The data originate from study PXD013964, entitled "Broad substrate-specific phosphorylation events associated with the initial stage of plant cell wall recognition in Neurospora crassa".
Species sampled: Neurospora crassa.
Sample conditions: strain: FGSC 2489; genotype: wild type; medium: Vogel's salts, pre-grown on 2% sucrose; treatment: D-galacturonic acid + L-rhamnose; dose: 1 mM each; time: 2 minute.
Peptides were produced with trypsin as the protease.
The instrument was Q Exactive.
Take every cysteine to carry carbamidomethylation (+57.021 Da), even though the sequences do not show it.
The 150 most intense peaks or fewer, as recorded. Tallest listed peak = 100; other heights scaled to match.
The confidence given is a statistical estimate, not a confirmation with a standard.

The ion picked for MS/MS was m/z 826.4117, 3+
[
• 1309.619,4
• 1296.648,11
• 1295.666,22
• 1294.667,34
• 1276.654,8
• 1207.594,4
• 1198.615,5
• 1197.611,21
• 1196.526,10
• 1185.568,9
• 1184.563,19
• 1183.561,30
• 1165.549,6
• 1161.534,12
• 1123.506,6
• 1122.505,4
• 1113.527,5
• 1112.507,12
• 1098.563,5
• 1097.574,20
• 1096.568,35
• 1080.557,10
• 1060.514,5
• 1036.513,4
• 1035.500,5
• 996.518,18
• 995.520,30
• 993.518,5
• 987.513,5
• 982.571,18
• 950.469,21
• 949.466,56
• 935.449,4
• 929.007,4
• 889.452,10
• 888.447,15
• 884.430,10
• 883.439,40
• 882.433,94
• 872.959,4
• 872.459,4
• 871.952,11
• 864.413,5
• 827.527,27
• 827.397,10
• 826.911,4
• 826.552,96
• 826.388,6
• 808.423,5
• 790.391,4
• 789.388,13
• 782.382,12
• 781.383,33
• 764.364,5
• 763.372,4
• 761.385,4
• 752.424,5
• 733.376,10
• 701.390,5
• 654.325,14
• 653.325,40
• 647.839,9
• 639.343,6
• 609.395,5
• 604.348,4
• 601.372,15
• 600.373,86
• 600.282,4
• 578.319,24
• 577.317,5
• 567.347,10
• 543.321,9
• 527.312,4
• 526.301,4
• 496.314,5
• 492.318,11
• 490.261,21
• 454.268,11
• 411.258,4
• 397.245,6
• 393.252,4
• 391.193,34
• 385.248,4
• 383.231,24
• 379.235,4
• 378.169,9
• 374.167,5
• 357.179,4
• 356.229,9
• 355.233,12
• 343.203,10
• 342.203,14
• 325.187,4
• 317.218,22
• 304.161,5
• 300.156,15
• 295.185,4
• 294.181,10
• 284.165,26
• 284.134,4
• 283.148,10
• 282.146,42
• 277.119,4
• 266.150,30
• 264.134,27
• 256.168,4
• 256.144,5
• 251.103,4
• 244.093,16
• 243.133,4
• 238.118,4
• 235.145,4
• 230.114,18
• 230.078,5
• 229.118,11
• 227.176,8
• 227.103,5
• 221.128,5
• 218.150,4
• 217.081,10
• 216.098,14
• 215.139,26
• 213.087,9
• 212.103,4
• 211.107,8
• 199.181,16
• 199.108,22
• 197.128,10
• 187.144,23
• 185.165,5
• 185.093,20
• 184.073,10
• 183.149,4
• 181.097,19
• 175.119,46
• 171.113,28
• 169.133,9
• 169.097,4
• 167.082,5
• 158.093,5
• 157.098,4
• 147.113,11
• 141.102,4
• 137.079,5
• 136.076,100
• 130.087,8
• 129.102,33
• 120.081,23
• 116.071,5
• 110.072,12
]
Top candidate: KVQTFETDYAPTTITQYVSER
Confidence in the match: 99%
Other candidates: none found
Formula: C110H169N27O38; Monoisotopic mass: 2476.2122 Da; From protein: Presequence protease, mitochondrial (NCU11027, V5IP54); Precursor neutral mass: 2476.213 Da
Assignments:
y1: 175.119
y2: 304.161
y3: 391.193
y4: 490.261
y5: 653.325
y6: 781.383
y7: 882.433
y8: 995.520
y9: 1096.568
y10: 1197.611
y11: 1294.667
y11++: 647.839
b3: 356.229
b5: 604.348
b8: 949.466
b10: 1183.561
y1-NH3: 158.093
y3-NH3: 374.167
y6-H2O: 763.372
y6-NH3: 764.364
y7-H2O: 864.413
y11-H2O: 1276.654
b10-H2O: 1165.549
b14-H2O++: 789.388
b18-NH3++: 1035.500
internal-AP-CO: 141.102
internal-AP: 169.097
internal-PT-CO: 171.113
internal-PT-H2O: 181.097
internal-TI-CO: 187.144
internal-TI-H2O: 197.128
internal-PT: 199.108
internal-QT-H2O: 212.103
internal-TI: 215.139
internal-TD: 217.081
internal-QT: 230.114
internal-FE: 277.119
internal-PTT-H2O: 282.146
internal-PTT: 300.156
internal-TFE: 378.169
immonium F: 120.081
immonium Y: 136.076
immonium Y iso1: 137.079
internal-PTT-H2O iso1: 283.148
y5 iso1: 654.325
y6 iso1: 782.382
y7 iso1: 883.439
b8 iso1: 950.469
y8 iso1: 996.518
y9 iso1: 1097.574
b10 iso1: 1184.563
b10 iso2: 1185.568
y10 iso1: 1198.615
y11 iso1: 1295.666